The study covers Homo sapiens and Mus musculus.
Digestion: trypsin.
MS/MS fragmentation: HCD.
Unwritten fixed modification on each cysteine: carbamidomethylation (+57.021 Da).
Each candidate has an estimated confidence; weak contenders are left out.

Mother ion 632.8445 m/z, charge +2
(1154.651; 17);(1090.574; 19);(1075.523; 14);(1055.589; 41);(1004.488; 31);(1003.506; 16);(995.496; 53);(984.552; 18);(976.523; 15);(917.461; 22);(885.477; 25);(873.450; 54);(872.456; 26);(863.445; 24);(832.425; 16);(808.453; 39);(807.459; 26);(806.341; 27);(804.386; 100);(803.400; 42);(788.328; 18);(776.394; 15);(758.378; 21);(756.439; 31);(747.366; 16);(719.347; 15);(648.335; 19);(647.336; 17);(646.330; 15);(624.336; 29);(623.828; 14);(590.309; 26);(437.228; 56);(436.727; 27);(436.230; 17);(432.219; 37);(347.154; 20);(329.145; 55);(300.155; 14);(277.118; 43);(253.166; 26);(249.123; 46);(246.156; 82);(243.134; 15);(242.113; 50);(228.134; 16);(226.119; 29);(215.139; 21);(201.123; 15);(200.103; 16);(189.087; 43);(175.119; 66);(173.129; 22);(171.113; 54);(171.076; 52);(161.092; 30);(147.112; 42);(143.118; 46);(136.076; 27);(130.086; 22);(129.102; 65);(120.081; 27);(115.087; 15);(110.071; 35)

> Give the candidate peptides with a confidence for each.
1. LRYLEMGINR (prob. 0.99)

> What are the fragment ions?
ion	m/z
y_1	175.119
y_8	995.496
b_7(2+)	432.219
parent-NH3(2+)	624.336
imm. Y	136.076
y_5	590.309
b_2-NH3	253.166
b_7	863.445
b_9	1090.574
y_7	832.425
b_8	976.523
y_6	719.347
parent-H2O(2+)	623.828

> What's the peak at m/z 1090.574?
The ion observed at m/z 1090.574 is b_9. It represents the first 9 residues (LRYLEMGIN), charge 1+.